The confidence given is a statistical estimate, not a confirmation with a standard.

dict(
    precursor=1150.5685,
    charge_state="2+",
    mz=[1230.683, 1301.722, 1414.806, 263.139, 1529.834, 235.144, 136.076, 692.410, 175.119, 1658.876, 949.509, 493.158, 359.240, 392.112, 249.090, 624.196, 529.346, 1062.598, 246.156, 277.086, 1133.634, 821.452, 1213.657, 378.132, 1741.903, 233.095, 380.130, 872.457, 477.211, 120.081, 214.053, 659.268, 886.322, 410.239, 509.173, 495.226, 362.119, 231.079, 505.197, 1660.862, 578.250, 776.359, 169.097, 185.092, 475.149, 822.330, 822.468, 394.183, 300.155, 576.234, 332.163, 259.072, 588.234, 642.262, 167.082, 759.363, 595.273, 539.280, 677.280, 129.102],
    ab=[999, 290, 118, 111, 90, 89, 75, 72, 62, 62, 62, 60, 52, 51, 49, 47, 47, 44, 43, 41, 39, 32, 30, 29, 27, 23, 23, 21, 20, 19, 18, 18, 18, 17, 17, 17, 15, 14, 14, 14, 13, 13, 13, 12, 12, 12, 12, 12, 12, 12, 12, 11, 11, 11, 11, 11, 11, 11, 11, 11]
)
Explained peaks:
136.076 immonium Y
169.097 AP internal
175.119 y1
231.079 TM[+15.9949]-18 internal
233.095 MT internal
235.144 a2
246.156 y2
249.090 TM[+15.9949] internal
259.072 M[+15.9949]E-18 internal
263.139 b2
277.086 M[+15.9949]E internal
300.155 DLA internal
332.163 VMT internal
359.240 y3
362.119 MTM[+15.9949]-18 internal
378.132 TM[+15.9949]E internal
380.130 MTM[+15.9949] internal
392.112 M[+15.9949]ED internal
394.183 b3
410.239 PALQ internal
493.158 TM[+15.9949]ED internal
495.226 b4
505.197 M[+15.9949]EDL internal
509.173 MTM[+15.9949]E internal
529.346 y5
539.280 PALQE internal
642.262 b5
692.410 y6
821.452 y7
822.330 b7-64
949.509 y8
1062.598 y9
1133.634 y10
1213.657 y11-17
1230.683 y11
1301.722 y12
1414.806 y13
1529.834 y14
1658.876 y15
1741.903 y16-64
ID: YVMTM[+15.9949]EDLAPALQEYGIIAR - 99%
Mods: oxidation on M5 | Formula: C102H162N24O32S2 | Monoisotopic mass: 2299.1228 Da | Cleavages seen: 17 of 19 | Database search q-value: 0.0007 | Measured neutral mass: 2299.122 Da | Residues the ladder does not order: Y1-V2, G16-I17

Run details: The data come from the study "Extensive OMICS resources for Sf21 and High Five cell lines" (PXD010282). The study covers Spodoptera frugiperda and Trichoplusia ni. Conditions of this sample: strain: Sf21; material: cells; extract: tryptic peptides, high pH reversed-phase prefractionated; method: MaxQuant Andromeda peak list, HCD FTMS. Protease: trypsin. Processing: isotope clusters collapsed and converted to charge 1; other peaks left as measured.